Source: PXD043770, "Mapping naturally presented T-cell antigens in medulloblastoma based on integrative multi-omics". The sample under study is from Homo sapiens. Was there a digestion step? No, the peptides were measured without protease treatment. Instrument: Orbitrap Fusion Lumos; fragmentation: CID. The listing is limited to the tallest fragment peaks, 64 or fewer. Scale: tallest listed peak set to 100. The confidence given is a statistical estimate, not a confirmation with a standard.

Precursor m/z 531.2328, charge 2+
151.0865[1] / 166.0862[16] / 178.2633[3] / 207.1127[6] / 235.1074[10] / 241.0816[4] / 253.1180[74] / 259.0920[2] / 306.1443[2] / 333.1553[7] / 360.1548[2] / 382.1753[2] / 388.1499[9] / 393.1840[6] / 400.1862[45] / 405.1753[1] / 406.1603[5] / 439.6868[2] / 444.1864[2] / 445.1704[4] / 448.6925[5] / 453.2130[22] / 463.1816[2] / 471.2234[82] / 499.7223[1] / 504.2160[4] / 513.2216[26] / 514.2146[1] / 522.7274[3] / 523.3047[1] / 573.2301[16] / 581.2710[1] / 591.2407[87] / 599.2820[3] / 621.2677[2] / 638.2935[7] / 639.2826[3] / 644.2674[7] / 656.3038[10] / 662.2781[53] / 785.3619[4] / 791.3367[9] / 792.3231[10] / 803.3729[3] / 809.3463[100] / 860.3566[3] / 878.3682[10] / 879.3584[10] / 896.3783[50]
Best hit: EEFGQAFSF (prob. 0.99)
Modified residues: none
Monoisotopic mass: 1060.4502 Da
Cleavages seen: 7 of 8
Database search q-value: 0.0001
From protein: HLA class II histocompatibility antigen, DP alpha 1 chain (HLA-DPA1, P20036)
Residues: 77-85
Organism: Homo sapiens
Measured neutral mass: 1060.451 Da
Fragment ions: {"166.0862": "y1", "253.1180": "y2", "400.1862": "y3", "471.2234": "y4", "599.2820": "y5", "656.3038": "y6", "803.3729": "y7", "259.0920": "b2", "406.1603": "b3", "463.1816": "b4", "591.2407": "b5", "662.2781": "b6", "809.3463": "b7", "896.3783": "b8", "235.1074": "y2-H2O", "382.1753": "y3-H2O", "453.2130": "y4-H2O", "581.2710": "y5-H2O", "638.2935": "y6-H2O", "639.2826": "y6-NH3", "785.3619": "y7-H2O", "241.0816": "b2-H2O", "388.1499": "b3-H2O", "445.1704": "b4-H2O", "573.2301": "b5-H2O", "644.2674": "b6-H2O", "791.3367": "b7-H2O", "792.3231": "b7-NH3", "878.3682": "b8-H2O", "879.3584": "b8-NH3", "306.1443": "int. AFS", "333.1553": "int. FGQ"}